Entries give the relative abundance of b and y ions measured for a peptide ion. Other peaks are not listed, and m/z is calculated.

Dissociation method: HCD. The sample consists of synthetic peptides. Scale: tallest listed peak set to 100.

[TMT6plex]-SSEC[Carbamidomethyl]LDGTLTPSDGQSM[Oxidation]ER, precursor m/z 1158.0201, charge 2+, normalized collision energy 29
-----
175.119; 13.0 = y1+
317.202; 8.7 = b1+
404.234; 4.3 = b2+
533.277; 13.0 = b3+
693.307; 8.7 = b4+
723.309; 56.5 = y6+
806.392; 13.0 = b5+
921.419; 100.0 = b6+
978.440; 8.7 = b7+
1022.421; 34.8 = y9+
1079.488; 17.4 = b8+
1123.468; 13.0 = y10+
1192.572; 21.7 = b9+
1293.619; 47.8 = b10+
1394.622; 34.8 = y13+
1509.649; 4.3 = y14+
1592.731; 39.1 = b13+
-----

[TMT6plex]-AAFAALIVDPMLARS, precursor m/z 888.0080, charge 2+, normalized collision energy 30
-----
301.207; 6.1 = b1+
372.244; 8.2 = b2+
519.313; 8.2 = b3+
590.350; 10.2 = b4+
661.387; 10.2 = b5+
674.365; 100.0 = y6+
774.471; 12.2 = b6+
835.487; 4.1 = b14++
887.555; 18.4 = b7+
986.624; 4.1 = b8+
1001.545; 4.1 = y9+
1101.651; 36.7 = b9+
1114.629; 2.0 = y10+
1185.666; 2.0 = y11+
1256.703; 2.0 = y12+
-----

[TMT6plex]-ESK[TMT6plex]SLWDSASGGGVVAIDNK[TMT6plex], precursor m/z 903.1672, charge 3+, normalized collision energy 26
-----
490.319; 50.0 = y2+
652.866; 100.0 = b7++
789.467; 50.0 = y5+
888.535; 50.0 = y6+
910.483; 100.0 = b14++
960.017; 50.0 = b15++
995.536; 50.0 = b16++
-----

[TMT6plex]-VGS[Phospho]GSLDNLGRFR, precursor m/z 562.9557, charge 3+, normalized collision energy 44
-----
175.119; 96.0 = y1+
239.648; 2.0 = y3++
268.159; 7.0 = y4++
322.187; 36.0 = y2+
324.701; 18.0 = y5++
329.239; 41.0 = b1+
381.722; 100.0 = y6++
386.260; 31.0 = b2+
439.236; 8.0 = y7++
495.778; 5.0 = y8++
535.310; 17.0 = y4+
539.294; 7.0 = y9++
567.804; 7.0 = y10++
648.394; 6.0 = y5+
762.437; 13.0 = y6+
-----

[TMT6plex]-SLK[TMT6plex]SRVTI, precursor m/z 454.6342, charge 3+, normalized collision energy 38
-----
132.102; 21.8 = y1+
233.150; 32.7 = y2+
317.202; 21.8 = b1+
394.276; 100.0 = b3++
430.286; 12.7 = b2+
437.792; 40.0 = b4++
466.808; 12.7 = y6++
488.319; 5.5 = y4+
515.842; 16.4 = b5++
523.350; 16.4 = y7++
575.351; 7.3 = y5+
874.576; 1.8 = b4+
-----

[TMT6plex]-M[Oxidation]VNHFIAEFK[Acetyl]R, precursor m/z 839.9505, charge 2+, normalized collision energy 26
-----
175.119; 100.0 = y1+
345.224; 10.0 = y2+
377.206; 59.0 = b1+
437.726; 9.0 = b5++
476.274; 32.0 = b2+
492.293; 83.0 = y3+
494.268; 9.0 = b6++
590.317; 18.0 = b3+
594.308; 16.0 = b8++
621.336; 19.0 = y4+
651.851; 7.0 = y10++
692.373; 42.0 = y5+
727.376; 23.0 = b4+
752.895; 11.0 = b10++
805.457; 46.0 = y6+
874.444; 17.0 = b5+
952.525; 44.0 = y7+
987.528; 13.0 = b6+
1058.565; 6.0 = b7+
1089.584; 33.0 = y8+
1187.608; 20.0 = b8+
1203.627; 36.0 = y9+
1302.695; 29.0 = y10+
1504.782; 7.0 = b10+
-----

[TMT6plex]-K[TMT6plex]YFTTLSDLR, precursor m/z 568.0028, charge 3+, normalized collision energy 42
-----
175.119; 29.0 = y1+
288.203; 100.0 = y2+
294.218; 8.0 = b1++
375.749; 7.0 = b2++
403.230; 1.0 = y3+
449.284; 10.0 = b3++
490.262; 2.0 = y4+
499.807; 11.0 = b4++
550.331; 12.0 = b5++
587.428; 3.0 = b1+
603.346; 2.0 = y5+
606.873; 2.0 = b6++
650.389; 2.0 = b7++
704.394; 2.0 = y6+
707.903; 8.0 = b8++
750.491; 1.0 = b2+
805.441; 3.0 = y7+
897.560; 1.0 = b3+
952.510; 2.0 = y8+
1115.573; 2.0 = y9+
-----